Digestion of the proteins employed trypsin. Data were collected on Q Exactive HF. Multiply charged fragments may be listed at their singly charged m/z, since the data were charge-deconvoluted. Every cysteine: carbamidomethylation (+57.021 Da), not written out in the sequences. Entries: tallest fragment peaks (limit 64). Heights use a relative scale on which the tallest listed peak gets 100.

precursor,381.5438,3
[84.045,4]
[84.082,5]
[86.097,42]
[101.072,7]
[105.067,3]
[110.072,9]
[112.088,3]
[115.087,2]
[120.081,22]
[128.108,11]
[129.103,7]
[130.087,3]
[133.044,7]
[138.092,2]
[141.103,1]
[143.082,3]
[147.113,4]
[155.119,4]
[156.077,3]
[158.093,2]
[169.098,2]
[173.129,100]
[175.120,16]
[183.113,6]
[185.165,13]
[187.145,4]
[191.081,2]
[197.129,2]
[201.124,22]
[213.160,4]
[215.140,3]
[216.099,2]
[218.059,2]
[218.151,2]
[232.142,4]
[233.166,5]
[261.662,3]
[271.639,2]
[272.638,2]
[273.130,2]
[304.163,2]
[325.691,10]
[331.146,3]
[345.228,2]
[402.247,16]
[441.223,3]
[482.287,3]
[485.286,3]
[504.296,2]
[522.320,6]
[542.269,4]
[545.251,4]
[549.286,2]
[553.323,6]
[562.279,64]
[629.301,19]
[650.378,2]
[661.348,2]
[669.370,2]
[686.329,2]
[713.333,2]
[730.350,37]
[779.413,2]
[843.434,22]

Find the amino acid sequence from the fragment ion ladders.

The 3+ precursor at m/z 381.5438 corresponds to a neutral mass of 1141.610 Da.

y ladder as read from the C-terminus, with water plus a proton (19.018) as the base:
y1 175.120: +156.102 = R
y2 304.163: +129.043 = E
y3 441.223: +137.060 = H
y4 542.269: +101.046 = T
y5 629.301: +87.032 = S
y6 730.350: +101.049 = T
y7 843.434: +113.084 = L/I
From: last y ion; to: whole peptide (MH+); difference: 299.18 = tentatively L/I + W, order unknown

Putting the steps together: [299.18]LTSTHER. This is not a full sequence. Read L as L or I.

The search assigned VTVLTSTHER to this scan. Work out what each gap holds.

299.18 Da is VTV, whose residues add up to 299.185.
Its calculated mass is 1141.609 Da, and the precursor gives 1141.610.

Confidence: confident, 99%
Assignments: 175.120 is y1 | 304.163 is y2 | 441.223 is y3 | 542.269 is y4 | 271.639 is y4++ | 629.301 is y5 | 730.350 is y6 | 843.434 is y7 | 201.124 is b2 | 158.093 is y1-NH3 | 183.113 is b2-H2O | 173.129 is a2 | 185.165 is internal VL-CO | 187.145 is internal LT-CO | 197.129 is internal LT-H2O | 213.160 is internal VL | 215.140 is internal LT | 84.045 is Imm-E-H2O | 86.097 is Imm-L/I | 110.072 is Imm-H | 112.088 is Imm-R-NH3